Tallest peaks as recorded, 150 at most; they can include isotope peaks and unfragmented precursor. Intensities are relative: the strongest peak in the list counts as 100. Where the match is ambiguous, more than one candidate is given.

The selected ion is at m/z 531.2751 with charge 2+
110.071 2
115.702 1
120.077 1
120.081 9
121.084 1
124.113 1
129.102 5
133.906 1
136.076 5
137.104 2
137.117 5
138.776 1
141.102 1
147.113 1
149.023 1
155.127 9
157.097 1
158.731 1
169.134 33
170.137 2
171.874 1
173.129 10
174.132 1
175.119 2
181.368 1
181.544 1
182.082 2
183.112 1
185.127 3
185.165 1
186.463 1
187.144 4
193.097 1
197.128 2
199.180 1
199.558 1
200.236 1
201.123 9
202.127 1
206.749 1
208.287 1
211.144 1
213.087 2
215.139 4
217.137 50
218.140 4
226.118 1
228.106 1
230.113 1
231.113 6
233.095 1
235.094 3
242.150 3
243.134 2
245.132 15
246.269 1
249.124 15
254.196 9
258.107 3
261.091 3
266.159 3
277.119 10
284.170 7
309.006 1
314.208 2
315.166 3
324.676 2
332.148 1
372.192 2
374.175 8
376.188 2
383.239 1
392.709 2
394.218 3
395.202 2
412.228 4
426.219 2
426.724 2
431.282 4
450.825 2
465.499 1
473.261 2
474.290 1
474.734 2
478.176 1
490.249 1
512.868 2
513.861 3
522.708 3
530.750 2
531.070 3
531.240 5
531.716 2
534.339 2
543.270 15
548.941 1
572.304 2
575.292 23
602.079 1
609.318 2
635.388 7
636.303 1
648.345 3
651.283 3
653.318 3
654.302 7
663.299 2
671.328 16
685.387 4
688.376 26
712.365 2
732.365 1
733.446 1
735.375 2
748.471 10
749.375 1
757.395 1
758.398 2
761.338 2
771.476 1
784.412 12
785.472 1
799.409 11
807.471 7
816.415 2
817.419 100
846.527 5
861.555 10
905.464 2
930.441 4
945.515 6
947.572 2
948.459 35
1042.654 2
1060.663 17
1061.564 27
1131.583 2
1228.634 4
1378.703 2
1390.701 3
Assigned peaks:
136.076: imm. Y
137.117: y1-H2O
155.127: y1
215.139: EI-CO internal
217.137: a2
218.140: a2+i
230.113: QE-CO internal
233.095: ME-CO internal
243.134: EI internal
245.132: b2
258.107: QE internal
261.091: ME internal
266.159: y2-H2O
284.170: y2
374.175: b3
394.218: y3-H2O
395.202: y3-NH3
412.228: y3
474.734: y7²⁺
575.292: y4
688.376: y5
799.409: y6-H2O
817.419: y6
930.441: y7-H2O
948.459: y7
Possible sequences:
* LMEIYQEK[+8.0142] (0.99)
Modified residues: a heavy SILAC label on K8 | Theoretical neutral mass: 1060.5354 Da | Mass error: +0.2 ppm | Intensity explained: 45% | Backbone bonds with an ion: 7 of 7 | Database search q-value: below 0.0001 | Residues whose order the peaks leave open: none

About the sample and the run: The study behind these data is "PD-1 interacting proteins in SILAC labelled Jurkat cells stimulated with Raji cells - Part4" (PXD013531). Organism(s): Homo sapiens. The study identifies proteins that interact with PD-1 in Jurkat T cells expressing Twin-Strep-tagged PD-1 after contact with SILAC heavy-labelled Raji B cells, expressing or lacking PD-L1, that present the superantigen SEE. Cells were analysed before stimulation and after 2 min of stimulation, in three independent replicates. Digestion was done with trypsin. Acquired on Orbitrap Fusion Lumos. The software merged each recognised isotope cluster into one peak at charge 1.